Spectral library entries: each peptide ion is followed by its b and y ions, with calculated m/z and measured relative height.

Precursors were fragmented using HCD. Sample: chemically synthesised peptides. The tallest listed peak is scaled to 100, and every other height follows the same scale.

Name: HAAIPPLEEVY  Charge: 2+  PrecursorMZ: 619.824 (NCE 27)
182.081 36.01 [y1]
209.103 3.00 [b2]
245.642 5.00 [b5^2]
280.140 8.00 [b3]
281.150 21.00 [y2]
294.169 24.00 [b6^2]
350.711 21.00 [b7^2]
393.224 72.02 [b4]
410.192 2.00 [y3]
415.232 83.01 [b8^2]
479.753 52.00 [b9^2]
490.277 9.00 [b5]
529.287 7.00 [b10^2]
587.330 3.00 [b6]
700.414 47.00 [b7]
749.372 1.00 [y6]
829.457 35.01 [b8]
846.424 23.00 [y7]
958.499 100.00 [b9]
959.508 35.01 [y8]
1057.568 12.00 [b10]

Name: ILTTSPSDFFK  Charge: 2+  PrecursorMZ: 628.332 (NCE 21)
147.113 2.00 [y1]
227.175 75.98 [b2]
294.181 2.00 [y2]
328.223 18.01 [b3]
414.200 1.00 [y7^2]
429.271 3.00 [b4]
441.250 3.00 [y3]
515.248 16.00 [y9^2]
516.303 6.00 [b5]
571.790 6.00 [y10^2]
740.361 37.01 [y6]
827.393 24.00 [y7]
928.441 27.00 [y8]
1029.489 100.00 [y9]
1142.573 7.00 [y10]

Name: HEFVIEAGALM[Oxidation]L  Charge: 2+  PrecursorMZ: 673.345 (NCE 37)
132.102 8.00 [y1]
267.109 48.00 [b2]
279.137 74.02 [y2]
378.190 17.00 [b6^2]
392.221 10.00 [y3]
413.708 27.00 [b7^2]
414.177 33.01 [b3]
442.219 23.00 [b8^2]
477.738 3.00 [b9^2]
513.246 54.98 [b4]
591.317 2.00 [y6]
626.330 37.01 [b5]
755.372 42.99 [b6]
826.409 17.00 [b7]
883.431 70.02 [b8]
954.468 100.00 [b9]
1067.552 12.00 [b10]

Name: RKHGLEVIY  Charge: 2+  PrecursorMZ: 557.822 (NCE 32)
182.081 12.00 [y1]
285.203 4.00 [b2]
295.165 13.00 [y2]
296.688 4.00 [b5^2]
361.209 29.00 [b6^2]
410.743 100.00 [b7^2]
422.262 3.00 [b3]
467.285 37.99 [b8^2]
479.284 1.00 [b4]
592.368 6.00 [b5]
721.410 25.00 [b6]
820.479 38.99 [b7]
933.563 8.00 [b8]

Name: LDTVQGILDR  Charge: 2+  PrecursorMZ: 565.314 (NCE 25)
175.119 6.00 [y1]
229.118 26.00 [b2]
290.146 8.00 [y2]
330.166 31.01 [b3]
351.201 8.00 [y6^2]
400.735 3.00 [y7^2]
403.230 21.00 [y3]
429.234 10.00 [b4]
451.259 10.00 [y8^2]
508.772 2.00 [y9^2]
516.314 7.00 [y4]
557.293 8.00 [b5]
573.336 79.00 [y5]
614.314 2.00 [b6]
701.394 100.00 [y6]
727.398 3.00 [b7]
800.462 24.00 [y7]
901.510 30.00 [y8]
1016.537 15.00 [y9]